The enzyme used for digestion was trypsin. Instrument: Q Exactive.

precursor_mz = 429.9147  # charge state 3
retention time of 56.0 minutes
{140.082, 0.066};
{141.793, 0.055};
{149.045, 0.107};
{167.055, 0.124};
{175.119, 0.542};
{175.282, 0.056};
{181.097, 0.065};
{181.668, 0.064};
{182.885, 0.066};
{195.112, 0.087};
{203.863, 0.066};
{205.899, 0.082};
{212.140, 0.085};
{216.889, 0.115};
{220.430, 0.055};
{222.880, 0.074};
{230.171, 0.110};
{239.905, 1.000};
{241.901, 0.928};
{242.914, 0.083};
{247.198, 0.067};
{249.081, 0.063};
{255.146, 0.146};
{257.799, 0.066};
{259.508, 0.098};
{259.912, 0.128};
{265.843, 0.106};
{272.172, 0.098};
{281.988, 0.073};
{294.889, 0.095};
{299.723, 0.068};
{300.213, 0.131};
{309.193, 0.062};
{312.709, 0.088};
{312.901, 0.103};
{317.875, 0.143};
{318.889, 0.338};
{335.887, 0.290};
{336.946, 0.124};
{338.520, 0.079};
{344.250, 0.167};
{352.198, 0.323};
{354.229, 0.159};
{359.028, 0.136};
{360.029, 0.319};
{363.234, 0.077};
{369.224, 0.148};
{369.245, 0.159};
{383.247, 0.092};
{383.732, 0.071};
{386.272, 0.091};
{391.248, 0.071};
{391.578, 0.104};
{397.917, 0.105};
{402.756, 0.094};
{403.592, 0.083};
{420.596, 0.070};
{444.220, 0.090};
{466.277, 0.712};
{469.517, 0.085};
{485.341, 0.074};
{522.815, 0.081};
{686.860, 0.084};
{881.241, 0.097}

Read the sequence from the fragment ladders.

Precursor at m/z 429.9147 and 3+, hence neutral mass 1286.722 Da.

In the y series, reading runs from the C-terminus and begins at water plus a proton (19.018):
y1 175.119: +156.101 = R
y2 272.172: +97.053 = P
y3 369.224: +97.052 = P
y4 466.277: +97.053 = P
Subtract the last y ion from the whole peptide (MH+): 821.45 = a gap, left open

From a start of one proton (1.007), the b ions read from the N-terminal end:
b1 386.272: +385.265 = R with the terminal +229.16
b2 485.341: +99.069 = V

b 485.341 plus y 466.277 differs from the neutral mass plus two protons by 337.12 = a gap, left open

Sequence with mass gaps: (tmt)-RV(337.12 Da)PPPR.

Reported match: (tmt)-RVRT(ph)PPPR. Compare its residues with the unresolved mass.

RT(ph) accounts for the 337.12 gap (calc. 337.115).
Calculated mass 1286.718 Da; observed 1286.722 Da.

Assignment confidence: secure
Ions assigned: 175.119 (y1) | 230.171 (cleaved tag) | 255.146 (y2-NH3) | 272.172 (y2) | 312.709 (b3-NH3++) | 352.198 (y3-NH3) | 369.224 (y3) | 386.272 (b1) | 466.277 (y4) | 485.341 (b2)